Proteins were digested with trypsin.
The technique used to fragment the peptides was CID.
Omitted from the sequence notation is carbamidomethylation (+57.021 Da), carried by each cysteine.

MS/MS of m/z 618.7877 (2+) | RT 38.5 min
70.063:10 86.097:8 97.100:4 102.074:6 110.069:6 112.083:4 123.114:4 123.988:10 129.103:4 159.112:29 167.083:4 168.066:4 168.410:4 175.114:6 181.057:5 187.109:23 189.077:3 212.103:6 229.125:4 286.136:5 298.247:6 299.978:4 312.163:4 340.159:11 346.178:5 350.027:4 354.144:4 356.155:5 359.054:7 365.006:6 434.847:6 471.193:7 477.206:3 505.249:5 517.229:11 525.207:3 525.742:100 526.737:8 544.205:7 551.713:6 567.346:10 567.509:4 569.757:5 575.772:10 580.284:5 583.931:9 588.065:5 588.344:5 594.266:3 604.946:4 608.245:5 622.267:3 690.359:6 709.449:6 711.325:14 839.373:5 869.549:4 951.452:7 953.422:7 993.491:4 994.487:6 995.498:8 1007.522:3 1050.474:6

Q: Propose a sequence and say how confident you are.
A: SVPNQMSFGGGR [0.90]

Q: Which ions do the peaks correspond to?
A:
346.178 → y4
580.284 → y6
711.325 → y7
839.373 → y8
953.422 → y9
1050.474 → y10
525.742 → y10²⁺
187.109 → b2
517.229 → y10-NH3²⁺
159.112 → a2
212.103 → internal PN
340.159 → internal PNQ
70.063 → imm P